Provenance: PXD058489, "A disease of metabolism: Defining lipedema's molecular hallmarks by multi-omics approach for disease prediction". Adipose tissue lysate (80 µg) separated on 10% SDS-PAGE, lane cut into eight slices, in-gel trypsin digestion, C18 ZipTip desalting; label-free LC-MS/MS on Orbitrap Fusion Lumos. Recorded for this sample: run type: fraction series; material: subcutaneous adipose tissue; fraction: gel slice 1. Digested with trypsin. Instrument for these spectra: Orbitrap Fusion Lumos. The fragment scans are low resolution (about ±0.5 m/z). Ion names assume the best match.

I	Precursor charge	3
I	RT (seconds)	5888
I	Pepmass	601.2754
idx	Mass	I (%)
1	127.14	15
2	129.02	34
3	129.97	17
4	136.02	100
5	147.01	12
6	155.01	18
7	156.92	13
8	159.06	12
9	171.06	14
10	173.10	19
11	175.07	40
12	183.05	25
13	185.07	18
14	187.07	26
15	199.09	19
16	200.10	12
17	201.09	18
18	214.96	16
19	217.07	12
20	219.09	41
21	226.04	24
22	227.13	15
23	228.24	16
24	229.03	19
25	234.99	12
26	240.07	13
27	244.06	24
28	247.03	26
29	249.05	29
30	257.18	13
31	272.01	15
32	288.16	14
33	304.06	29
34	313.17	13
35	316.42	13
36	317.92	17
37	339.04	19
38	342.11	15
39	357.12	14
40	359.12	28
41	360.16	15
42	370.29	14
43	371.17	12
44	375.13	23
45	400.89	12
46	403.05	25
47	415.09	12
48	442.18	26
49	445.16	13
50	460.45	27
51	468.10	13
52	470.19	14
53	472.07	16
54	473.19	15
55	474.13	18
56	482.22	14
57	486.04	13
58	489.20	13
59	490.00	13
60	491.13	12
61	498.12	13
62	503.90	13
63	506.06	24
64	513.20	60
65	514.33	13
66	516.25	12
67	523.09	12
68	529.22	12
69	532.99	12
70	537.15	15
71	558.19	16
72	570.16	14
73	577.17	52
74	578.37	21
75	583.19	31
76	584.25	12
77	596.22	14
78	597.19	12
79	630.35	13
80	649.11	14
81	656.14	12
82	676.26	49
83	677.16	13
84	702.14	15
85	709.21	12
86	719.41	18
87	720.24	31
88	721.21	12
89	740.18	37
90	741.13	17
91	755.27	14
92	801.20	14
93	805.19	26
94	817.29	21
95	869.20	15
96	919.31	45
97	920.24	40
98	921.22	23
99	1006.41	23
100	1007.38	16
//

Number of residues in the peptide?
16 amino acid residues.

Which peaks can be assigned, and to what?
y1 175.07, y2 288.16, y3 359.12, y5 577.17, y6 740.18, b2 247.03, b3 304.06, b4 403.05, b7 720.24, y3-NH3 342.11, b2-H2O 229.03, b7-H2O 702.14, a2 219.09, imm(Y) 136.02, b7 M+1 721.21, y6 M+1 741.13

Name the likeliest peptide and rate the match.
M[Oxidation]VGVSDDVNEYAM[Oxidation]ALR (99%)